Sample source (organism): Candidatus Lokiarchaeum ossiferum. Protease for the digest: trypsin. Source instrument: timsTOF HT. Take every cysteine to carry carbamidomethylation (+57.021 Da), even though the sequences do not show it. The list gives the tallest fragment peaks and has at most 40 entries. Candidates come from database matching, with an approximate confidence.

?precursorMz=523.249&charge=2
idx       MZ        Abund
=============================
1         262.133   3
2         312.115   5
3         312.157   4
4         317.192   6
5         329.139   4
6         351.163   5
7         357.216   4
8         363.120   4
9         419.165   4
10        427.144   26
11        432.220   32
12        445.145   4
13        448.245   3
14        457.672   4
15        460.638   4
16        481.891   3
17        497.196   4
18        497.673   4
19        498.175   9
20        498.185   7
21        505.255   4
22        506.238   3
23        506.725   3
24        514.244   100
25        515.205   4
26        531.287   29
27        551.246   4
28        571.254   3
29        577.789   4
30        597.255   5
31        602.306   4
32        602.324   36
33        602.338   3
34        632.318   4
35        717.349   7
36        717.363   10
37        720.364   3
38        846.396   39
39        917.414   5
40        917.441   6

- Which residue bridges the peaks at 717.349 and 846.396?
  It works out to 129.047, which fits glutamate (E) (residue mass 129.043).

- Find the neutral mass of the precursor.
  Take the m/z, subtract 1.00728, multiply what remains by 2, and you get 1044.483 Da.

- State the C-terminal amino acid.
  Arginine, symbol R.

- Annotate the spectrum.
  317.192 (y3); 432.220 (y4); 531.287 (y5); 602.324 (y6); 717.349 (y7); 846.396 (y8); 917.441 (y9); 329.139 (b3); 515.205 (b5); 312.115 (b3-NH3); 427.144 (b4-NH3); 497.196 (b5-H2O); 498.185 (b5-NH3); 597.255 (b6-NH3); 514.244 (p-H2O++)

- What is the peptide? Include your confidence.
  QAEDAVDAAR (very high)

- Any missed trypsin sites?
  None were missed.

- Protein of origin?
  Ketoisovalerate oxidoreductase subunit VorA (NEF87_002421, A0ABY6HRK0), residues 286 to 295.